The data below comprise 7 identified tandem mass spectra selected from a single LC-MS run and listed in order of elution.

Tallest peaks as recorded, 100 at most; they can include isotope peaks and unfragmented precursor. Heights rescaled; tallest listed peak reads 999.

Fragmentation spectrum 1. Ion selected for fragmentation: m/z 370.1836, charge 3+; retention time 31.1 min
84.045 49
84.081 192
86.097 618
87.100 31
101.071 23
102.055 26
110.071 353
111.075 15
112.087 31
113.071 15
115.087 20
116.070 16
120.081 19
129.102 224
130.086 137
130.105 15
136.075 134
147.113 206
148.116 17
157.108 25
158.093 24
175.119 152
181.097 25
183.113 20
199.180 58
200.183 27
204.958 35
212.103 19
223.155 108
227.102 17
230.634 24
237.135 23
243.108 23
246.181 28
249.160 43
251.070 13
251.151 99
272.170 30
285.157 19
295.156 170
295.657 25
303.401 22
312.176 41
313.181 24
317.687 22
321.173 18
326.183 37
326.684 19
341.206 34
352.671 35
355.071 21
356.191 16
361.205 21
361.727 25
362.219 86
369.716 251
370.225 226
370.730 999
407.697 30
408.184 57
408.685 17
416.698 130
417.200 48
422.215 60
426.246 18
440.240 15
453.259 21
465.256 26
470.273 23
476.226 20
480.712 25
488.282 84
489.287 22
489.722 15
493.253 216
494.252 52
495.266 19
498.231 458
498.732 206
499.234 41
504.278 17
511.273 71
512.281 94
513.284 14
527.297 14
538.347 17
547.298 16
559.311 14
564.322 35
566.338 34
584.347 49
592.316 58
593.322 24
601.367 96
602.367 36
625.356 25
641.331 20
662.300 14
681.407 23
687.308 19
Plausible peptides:
1. IYQDERER	99%
Monoisotopic mass: 1107.5309 Da
Bonds covered: 6 of 7
Order not shown by the fragments: R6-E7
Marked peaks: immonium E-H2O at 84.05, immonium L/I at 86.10, immonium L/I M+1 at 87.10, immonium Q at 101.07, immonium E at 102.06, immonium R-NH3 at 112.09, immonium Y at 136.08, y1-H2O at 157.11, y1-NH3 at 158.09, y1 at 175.12, y3²⁺ at 230.63, a2 at 249.16, y4²⁺ at 295.16, y4²⁺ M+1 at 295.66, y5²⁺ at 352.67, y6-H2O²⁺ at 407.70, y6-NH3²⁺ at 408.18, y6-NH3²⁺ M+1 at 408.69, y6²⁺ at 416.70, y6²⁺ M+1 at 417.20, y7-NH3²⁺ at 489.72, y7²⁺ at 498.23, y7²⁺ M+1 at 498.73, y7²⁺ M+2 at 499.23, y5-NH3 at 687.31
Further peaks fit a co-eluting peptide: HLGNAVK (2+), giving y1 at 147.11, y2 at 246.18, b2 at 251.15, b4 at 422.22, y5 at 488.28, b5 at 493.25, b6 at 592.32, y6 at 601.37

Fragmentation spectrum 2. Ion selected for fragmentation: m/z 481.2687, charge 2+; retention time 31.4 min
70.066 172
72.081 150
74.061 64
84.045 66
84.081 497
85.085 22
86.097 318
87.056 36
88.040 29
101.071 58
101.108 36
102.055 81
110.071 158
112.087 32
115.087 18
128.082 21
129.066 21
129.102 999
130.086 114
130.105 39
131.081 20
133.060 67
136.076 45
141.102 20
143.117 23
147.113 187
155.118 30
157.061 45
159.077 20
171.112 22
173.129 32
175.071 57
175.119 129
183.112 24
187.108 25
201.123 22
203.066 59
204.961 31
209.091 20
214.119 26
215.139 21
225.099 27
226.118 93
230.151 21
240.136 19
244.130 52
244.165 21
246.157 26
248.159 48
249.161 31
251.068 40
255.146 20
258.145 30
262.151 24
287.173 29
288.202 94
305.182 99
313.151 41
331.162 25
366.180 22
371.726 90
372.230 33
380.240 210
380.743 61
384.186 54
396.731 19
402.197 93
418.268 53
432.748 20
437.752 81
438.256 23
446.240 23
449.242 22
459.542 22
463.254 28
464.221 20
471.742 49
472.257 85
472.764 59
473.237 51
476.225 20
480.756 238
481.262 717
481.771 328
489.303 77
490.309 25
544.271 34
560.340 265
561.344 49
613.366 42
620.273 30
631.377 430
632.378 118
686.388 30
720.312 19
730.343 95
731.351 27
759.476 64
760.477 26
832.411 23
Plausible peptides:
1. SDKAAALGTK	99%
Monoisotopic mass: 960.5240 Da
Bonds covered: 9 of 9
Order not shown by the fragments: none
Marked peaks: immonium T at 74.06, immonium K-NH3 at 84.08, immonium K-NH3 M+1 at 85.09, immonium L/I at 86.10, immonium D at 88.04, immonium K at 101.11, y1-H2O at 129.10, y1-NH3 at 130.09, y1-H2O M+1 at 130.11, y1 at 147.11, a2 at 175.07, b2 at 203.07, int(AAA) at 214.12, y2-H2O at 230.15, y2 at 248.16, y3-H2O at 287.17, y3 at 305.18, b3-H2O at 313.15, b3 at 331.16, y8-NH3²⁺ at 371.73, y8-NH3²⁺ M+1 at 372.23, y8²⁺ at 380.24, y8²⁺ M+1 at 380.74, b4-H2O at 384.19, b4 at 402.20, y4 at 418.27, y9²⁺ at 437.75, y9²⁺ M+1 at 438.26, parent-H2O²⁺ at 472.26, b5 at 473.24, y5 at 489.30, y5 M+1 at 490.31, b6 at 544.27, y6 at 560.34, y6 M+1 at 561.34, y7-H2O at 613.37, y7 at 631.38, y7 M+1 at 632.38, y8 at 759.48, y8 M+1 at 760.48

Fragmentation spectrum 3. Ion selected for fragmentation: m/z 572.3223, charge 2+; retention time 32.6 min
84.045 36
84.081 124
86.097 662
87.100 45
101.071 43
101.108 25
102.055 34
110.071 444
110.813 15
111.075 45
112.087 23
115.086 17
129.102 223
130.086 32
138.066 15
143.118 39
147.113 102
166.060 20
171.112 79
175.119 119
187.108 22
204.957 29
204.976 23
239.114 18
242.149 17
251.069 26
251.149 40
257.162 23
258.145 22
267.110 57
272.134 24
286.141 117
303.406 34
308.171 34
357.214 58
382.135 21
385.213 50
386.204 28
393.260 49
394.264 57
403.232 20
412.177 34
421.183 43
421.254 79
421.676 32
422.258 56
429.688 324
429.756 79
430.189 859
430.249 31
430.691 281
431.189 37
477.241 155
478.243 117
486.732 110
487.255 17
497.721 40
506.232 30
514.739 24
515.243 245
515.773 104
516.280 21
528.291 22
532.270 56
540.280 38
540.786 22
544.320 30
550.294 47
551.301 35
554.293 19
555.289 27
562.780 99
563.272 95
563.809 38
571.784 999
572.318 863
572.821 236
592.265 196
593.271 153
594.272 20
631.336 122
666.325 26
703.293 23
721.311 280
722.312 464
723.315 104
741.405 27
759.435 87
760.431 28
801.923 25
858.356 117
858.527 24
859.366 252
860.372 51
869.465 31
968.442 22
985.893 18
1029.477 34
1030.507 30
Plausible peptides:
1. LGDVKVEQQK	99%
Monoisotopic mass: 1142.6295 Da
Bonds covered: 9 of 9
Order not shown by the fragments: none
Marked peaks: immonium E-H2O at 84.05, immonium K-NH3 at 84.08, immonium L/I at 86.10, immonium L/I M+1 at 87.10, immonium Q at 101.07, immonium K at 101.11, immonium E at 102.06, y1-H2O at 129.10, y1-NH3 at 130.09, a2 at 143.12, y1 at 147.11, b2 at 171.11, y2-H2O at 257.16, a3 at 258.15, b3 at 286.14, a4 at 357.21, b4 at 385.21, y3-NH3 at 386.20, y3 at 403.23, y7²⁺ at 429.76, y4-NH3 at 515.24, y9²⁺ at 515.77, y4 at 532.27, parent-NH3²⁺ at 563.81, parent²⁺ at 572.32, parent²⁺ M+1 at 572.82, y5 at 631.34, b7 at 741.41, y6 at 759.44, y6 M+1 at 760.43, b8 at 869.47

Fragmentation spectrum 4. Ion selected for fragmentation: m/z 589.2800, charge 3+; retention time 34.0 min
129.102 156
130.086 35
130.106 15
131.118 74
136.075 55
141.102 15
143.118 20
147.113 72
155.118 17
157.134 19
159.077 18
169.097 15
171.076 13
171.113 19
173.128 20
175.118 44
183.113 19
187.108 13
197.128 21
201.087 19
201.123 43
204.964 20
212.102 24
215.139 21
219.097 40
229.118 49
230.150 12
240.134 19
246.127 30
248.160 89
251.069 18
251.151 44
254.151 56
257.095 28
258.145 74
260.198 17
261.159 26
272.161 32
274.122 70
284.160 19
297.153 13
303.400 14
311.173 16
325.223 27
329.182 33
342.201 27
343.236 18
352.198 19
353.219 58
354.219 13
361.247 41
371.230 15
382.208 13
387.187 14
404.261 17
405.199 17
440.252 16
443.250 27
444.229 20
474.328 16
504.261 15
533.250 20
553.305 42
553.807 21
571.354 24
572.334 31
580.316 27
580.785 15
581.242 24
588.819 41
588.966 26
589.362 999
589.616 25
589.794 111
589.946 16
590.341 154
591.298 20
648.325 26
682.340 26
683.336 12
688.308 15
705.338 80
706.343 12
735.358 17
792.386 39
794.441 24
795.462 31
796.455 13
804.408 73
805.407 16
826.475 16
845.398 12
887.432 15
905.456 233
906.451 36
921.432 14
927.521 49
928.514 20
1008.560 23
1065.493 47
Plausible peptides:
1. [Gln->pyro-Glu]-QLAEKEYEGSEDTRK	90%
Monoisotopic mass: 1764.8166 Da
Bonds covered: 8 of 14
Order not shown by the fragments: Q1-K5, E11-D12, T13-R14
Marked peaks: y1-H2O at 129.10, y1-NH3 at 130.09, y1-H2O M+1 at 130.11, immonium Y at 136.08, y1 at 147.11, a2 at 197.13, y3 at 404.26, b5 at 553.31, y5 at 648.33, b6 at 682.34, y6 at 735.36, y7 at 792.39, b7 at 845.40, y8 at 921.43

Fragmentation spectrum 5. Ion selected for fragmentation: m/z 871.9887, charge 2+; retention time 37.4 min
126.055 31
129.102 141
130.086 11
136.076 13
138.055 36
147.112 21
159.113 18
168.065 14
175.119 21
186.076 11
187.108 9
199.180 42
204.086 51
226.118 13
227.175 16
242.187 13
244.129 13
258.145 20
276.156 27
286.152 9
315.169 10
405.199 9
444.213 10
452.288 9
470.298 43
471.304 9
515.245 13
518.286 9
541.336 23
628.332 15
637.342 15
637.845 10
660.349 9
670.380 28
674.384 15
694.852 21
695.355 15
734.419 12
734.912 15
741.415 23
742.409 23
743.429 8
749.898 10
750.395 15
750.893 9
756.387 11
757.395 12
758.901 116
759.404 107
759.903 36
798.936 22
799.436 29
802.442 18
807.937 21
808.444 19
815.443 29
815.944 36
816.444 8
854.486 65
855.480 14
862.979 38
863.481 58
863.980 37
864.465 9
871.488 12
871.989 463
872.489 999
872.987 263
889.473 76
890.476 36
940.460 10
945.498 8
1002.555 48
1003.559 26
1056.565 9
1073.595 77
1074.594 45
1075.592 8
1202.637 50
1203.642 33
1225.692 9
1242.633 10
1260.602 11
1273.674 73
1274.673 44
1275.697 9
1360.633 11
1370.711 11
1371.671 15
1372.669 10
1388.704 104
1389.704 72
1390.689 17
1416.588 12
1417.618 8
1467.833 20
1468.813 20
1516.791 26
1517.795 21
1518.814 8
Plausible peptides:
1. LLKDAEALSQRLEEK	99%
Monoisotopic mass: 1741.9574 Da
Bonds covered: 14 of 14
Order not shown by the fragments: none
Marked peaks: y1-H2O at 129.10, y1-NH3 at 130.09, y1 at 147.11, a2 at 199.18, b2 at 227.18, int(LK) at 242.19, int(KD) at 244.13, y2-H2O at 258.15, y2 at 276.16, int(KDA) at 315.17, y3 at 405.20, int(KDAE) at 444.21, b4-H2O at 452.29, b4 at 470.30, b4 M+1 at 471.30, y4 at 518.29, b5 at 541.34, y11-H2O²⁺ at 628.33, y11²⁺ at 637.34, y11²⁺ M+1 at 637.85, b6 at 670.38, y5 at 674.38, y12²⁺ at 694.85, y12²⁺ M+1 at 695.36, b13²⁺ at 734.42, b7 at 741.42, y13-H2O²⁺ at 749.90, y13-NH3²⁺ at 750.40, y13-NH3²⁺ M+1 at 750.89, y13²⁺ at 758.90, y13²⁺ M+1 at 759.40, y13²⁺ M+2 at 759.90, b14²⁺ at 798.94, b14²⁺ M+1 at 799.44, y6 at 802.44, y14²⁺ at 815.44, y14²⁺ M+1 at 815.94, y14²⁺ M+2 at 816.44, parent-H2O²⁺ at 862.98, parent-NH3²⁺ at 863.48, parent-NH3²⁺ M+1 at 863.98, parent²⁺ at 871.99, y7 at 889.47, y7 M+1 at 890.48, y8 at 1002.56, y8 M+1 at 1003.56, y9-NH3 at 1056.57, y9 at 1073.60, y9 M+1 at 1074.59, y9 M+2 at 1075.59, y10 at 1202.64, y10 M+1 at 1203.64, b11 at 1225.69, y11 at 1273.67, y11 M+1 at 1274.67, y12-NH3 at 1371.67, y12-NH3 M+1 at 1372.67, y12 at 1388.70, y12 M+1 at 1389.70, b13 at 1467.83, y13 at 1516.79, y13 M+1 at 1517.80

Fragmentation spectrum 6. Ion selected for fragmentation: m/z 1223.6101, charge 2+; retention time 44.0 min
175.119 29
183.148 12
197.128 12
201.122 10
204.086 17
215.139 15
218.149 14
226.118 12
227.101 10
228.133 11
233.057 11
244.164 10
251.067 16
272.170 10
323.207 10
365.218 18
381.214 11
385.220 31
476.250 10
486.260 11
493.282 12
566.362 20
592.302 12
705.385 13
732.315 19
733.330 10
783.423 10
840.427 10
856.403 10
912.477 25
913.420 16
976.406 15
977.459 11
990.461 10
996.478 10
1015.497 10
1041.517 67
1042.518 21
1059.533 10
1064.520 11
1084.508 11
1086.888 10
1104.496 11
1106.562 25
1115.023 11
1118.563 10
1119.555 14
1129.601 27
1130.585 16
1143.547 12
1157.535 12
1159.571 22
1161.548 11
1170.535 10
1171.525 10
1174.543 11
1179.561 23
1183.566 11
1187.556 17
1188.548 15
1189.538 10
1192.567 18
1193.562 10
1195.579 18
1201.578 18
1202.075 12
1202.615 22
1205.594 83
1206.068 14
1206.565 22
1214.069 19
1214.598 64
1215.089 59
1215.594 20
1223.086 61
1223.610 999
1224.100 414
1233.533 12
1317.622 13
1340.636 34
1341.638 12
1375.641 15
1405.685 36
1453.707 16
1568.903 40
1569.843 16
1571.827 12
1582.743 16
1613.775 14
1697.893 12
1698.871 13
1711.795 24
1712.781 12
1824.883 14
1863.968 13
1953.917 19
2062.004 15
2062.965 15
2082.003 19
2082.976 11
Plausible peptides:
1. RIDTPSLEEPSDLEELEQFAK	99%
Monoisotopic mass: 2445.1911 Da
Bonds covered: 13 of 20
Order not shown by the fragments: R1-D3, P5-L7, P10-D12, A20-K21
Marked peaks: y2-NH3 at 201.12, y2 at 218.15, y3 at 365.22, b3 at 385.22, y4-NH3 at 476.25, b4 at 486.26, y4 at 493.28, b7 at 783.42, b15²⁺ at 856.40, b8 at 912.48, b17²⁺ at 977.46, b9 at 1041.52, b9 M+1 at 1042.52, y9 at 1106.56, b19²⁺ at 1115.02, parent-H2O²⁺ at 1214.60, parent-H2O²⁺ M+1 at 1215.09, parent-H2O²⁺ M+2 at 1215.59, b12 at 1340.64, b12 M+1 at 1341.64, y12 at 1405.69, b13 at 1453.71, b14 at 1582.74, b15 at 1711.80, b16 at 1824.88, b17 at 1953.92, y18 at 2062.00, b18 at 2082.00

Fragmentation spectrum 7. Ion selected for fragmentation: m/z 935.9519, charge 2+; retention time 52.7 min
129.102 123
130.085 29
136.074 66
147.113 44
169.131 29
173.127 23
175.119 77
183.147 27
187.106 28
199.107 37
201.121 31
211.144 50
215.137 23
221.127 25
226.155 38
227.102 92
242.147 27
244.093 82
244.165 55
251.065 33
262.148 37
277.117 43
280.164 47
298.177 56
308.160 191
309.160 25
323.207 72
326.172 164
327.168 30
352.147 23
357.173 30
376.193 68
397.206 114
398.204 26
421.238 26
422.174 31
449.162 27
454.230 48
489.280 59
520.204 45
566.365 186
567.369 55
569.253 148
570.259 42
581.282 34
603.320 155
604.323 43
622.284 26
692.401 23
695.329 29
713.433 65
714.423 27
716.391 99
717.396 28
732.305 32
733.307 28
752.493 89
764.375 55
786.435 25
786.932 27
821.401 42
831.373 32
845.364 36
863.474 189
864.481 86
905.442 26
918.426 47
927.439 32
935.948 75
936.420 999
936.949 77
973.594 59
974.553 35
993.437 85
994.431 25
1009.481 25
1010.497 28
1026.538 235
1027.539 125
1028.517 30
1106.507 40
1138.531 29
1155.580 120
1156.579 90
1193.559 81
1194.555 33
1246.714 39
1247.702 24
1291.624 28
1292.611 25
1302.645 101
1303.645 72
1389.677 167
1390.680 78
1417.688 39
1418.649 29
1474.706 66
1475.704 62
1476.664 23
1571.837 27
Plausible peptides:
1. [Gln->pyro-Glu]-QTIAGDFEYFLNLNSR	99%
Monoisotopic mass: 1869.8897 Da
Bonds covered: 12 of 15
Order not shown by the fragments: Q1-I3, F10-L11
Marked peaks: immonium Y at 136.07, y1 at 175.12, int(AGD) at 244.09, y2 at 262.15, int(FE) at 277.12, a3 at 298.18, b3-H2O at 308.16, b3-H2O M+1 at 309.16, b3 at 326.17, y3 at 376.19, b4 at 397.21, b5 at 454.23, y4 at 489.28, b6 at 569.25, b6 M+1 at 570.26, y5 at 603.32, y5 M+1 at 604.32, y13-H2O²⁺ at 764.38, y14-NH3²⁺ at 821.40, b8 at 845.36, y7 at 863.47, y7 M+1 at 864.48, parent-NH3²⁺ at 927.44, parent²⁺ at 935.95, y8 at 1026.54, y8 M+1 at 1027.54, y9 at 1155.58, y9 M+1 at 1156.58, y10 at 1302.65, y10 M+1 at 1303.65, y11 at 1417.69, y12 at 1474.71, y12 M+1 at 1475.70

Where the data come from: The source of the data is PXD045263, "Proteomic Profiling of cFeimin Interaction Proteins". Derived from Homo sapiens. Conditions of this sample: strain: HSkMC; material: skeletal muscle cells; genotype: overexpression of Flag-tagged cFeimin; treatment: adenoviral infection; bait Flag-cFeimin; time: 48 h differentiation; extract: anti-Flag (DYKDDDK) agarose pull-down; fraction: gel region 75-150 kDa. Protein cleavage by trypsin. Spectra were recorded on Orbitrap Fusion using HCD fragmentation.